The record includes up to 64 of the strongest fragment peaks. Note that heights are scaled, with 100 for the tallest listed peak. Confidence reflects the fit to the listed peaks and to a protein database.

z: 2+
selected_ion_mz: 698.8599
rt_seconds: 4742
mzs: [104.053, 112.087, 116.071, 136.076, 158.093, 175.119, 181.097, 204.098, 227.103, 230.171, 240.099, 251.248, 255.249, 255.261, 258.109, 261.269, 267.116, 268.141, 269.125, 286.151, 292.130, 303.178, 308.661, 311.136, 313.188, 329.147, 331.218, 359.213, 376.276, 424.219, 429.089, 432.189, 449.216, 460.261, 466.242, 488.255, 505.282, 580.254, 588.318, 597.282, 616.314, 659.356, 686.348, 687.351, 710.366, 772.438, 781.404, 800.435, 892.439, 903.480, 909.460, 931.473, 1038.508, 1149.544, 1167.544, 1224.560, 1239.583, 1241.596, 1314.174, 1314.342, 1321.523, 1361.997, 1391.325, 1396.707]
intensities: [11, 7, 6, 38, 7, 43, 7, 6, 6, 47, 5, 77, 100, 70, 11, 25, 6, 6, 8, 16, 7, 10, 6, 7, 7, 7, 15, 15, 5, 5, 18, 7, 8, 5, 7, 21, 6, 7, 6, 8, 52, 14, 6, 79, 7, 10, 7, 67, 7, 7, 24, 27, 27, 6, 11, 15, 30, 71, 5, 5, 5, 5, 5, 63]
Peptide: (+229.16)-EEQALMYQR
How sure: near certain
Other candidates: -
Modifications: a TMT 6/10/11-plex tag on the N-terminus
Formula: C57[13C]4H98N15[15N]O19S
Theoretical neutral mass: 1395.7019 Da
Precursor mass error: +2.4 ppm
Matched intensity: 57%
Observed mass: 1395.705 Da
Stretches of unproven order: none
Peak assignments: imm(M) (104.053) | imm(R-NH3) (112.087) | imm(Y) (136.076) | y1-NH3 (158.093) | y1 (175.119) | intact tag (230.171) | int. EQ-H2O (240.099) | int. EQ (258.109) | y2-NH3 (286.151) | int. YQ (292.130) | y2 (303.178) | int. EQA-H2O (311.136) | int. QAL (313.188) | int. EQA (329.147) | a1 (331.218) | b1 (359.213) | y3-NH3 (449.216) | a2 (460.261) | y3 (466.242) | b2 (488.255) | y4-NH3 (580.254) | a3 (588.318) | y4 (597.282) | b3 (616.314) | a4 (659.356) | b4 (687.351) | y5 (710.366) | a5 (772.438) | y6 (781.404) | b5 (800.435) | y7-NH3 (892.439) | a6 (903.480) | y7 (909.460) | b6 (931.473) | y8 (1038.508) | precursor (1396.707)

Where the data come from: Species of origin: Cyprinodon variegatus. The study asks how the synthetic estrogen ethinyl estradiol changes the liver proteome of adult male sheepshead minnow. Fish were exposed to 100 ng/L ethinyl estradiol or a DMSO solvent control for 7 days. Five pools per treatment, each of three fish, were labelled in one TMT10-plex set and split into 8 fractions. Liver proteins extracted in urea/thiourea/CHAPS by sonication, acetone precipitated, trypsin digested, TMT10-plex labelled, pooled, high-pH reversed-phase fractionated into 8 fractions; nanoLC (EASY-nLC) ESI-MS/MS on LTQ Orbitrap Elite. Sample details: run type: fraction series; material: liver; sex: male; TMT mix: 5 ethinyl estradiol 100 ng/L pools and 5 solvent control (DMSO) pools; time: 7 days exposure. Cleavage enzyme: trypsin. Tandem mass spectra were obtained on LTQ Orbitrap Elite.